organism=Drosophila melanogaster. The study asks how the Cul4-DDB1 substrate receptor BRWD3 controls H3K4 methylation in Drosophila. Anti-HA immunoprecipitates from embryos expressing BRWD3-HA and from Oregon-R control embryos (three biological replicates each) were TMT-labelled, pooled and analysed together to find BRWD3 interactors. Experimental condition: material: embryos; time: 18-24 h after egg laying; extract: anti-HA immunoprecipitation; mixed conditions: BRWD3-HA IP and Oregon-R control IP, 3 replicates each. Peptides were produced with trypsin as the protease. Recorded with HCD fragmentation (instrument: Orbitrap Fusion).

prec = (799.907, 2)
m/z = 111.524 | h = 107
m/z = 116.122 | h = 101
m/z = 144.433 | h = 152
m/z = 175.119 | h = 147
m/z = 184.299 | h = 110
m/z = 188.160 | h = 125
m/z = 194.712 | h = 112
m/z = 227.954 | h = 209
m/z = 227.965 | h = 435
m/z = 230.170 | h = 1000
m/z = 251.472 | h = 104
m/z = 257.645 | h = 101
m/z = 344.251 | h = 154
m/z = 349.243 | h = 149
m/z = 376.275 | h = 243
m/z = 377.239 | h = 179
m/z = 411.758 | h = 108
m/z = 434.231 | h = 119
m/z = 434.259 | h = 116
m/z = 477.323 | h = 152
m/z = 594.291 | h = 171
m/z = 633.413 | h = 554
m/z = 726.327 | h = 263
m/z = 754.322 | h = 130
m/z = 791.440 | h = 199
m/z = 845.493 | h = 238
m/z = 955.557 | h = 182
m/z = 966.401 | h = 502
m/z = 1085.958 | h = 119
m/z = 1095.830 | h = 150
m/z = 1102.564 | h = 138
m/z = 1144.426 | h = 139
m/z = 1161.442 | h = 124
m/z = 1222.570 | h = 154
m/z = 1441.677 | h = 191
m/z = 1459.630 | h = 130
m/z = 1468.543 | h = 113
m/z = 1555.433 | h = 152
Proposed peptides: {"[+229.1629]-FGC[+57.0215]C[+57.0215]PDGVTK[+229.1629]": "99%"}
Elemental formula: C63[13C]8H113N15[15N]2O20S2 | Calculated mass: 1597.7998 Da | Bonds covered: 7 of 9 | Taxon: Drosophila melanogaster | Observed mass: 1597.799 Da
Annotated peaks: 376.28 = y1; 477.32 = y2; 633.41 = y4; 845.49 = y6; 1222.57 = y9; 377.24 = b1; 434.26 = b2; 594.29 = b3; 754.32 = b4; 966.40 = b6; 349.24 = a1; 726.33 = a4; 230.17 = intact tag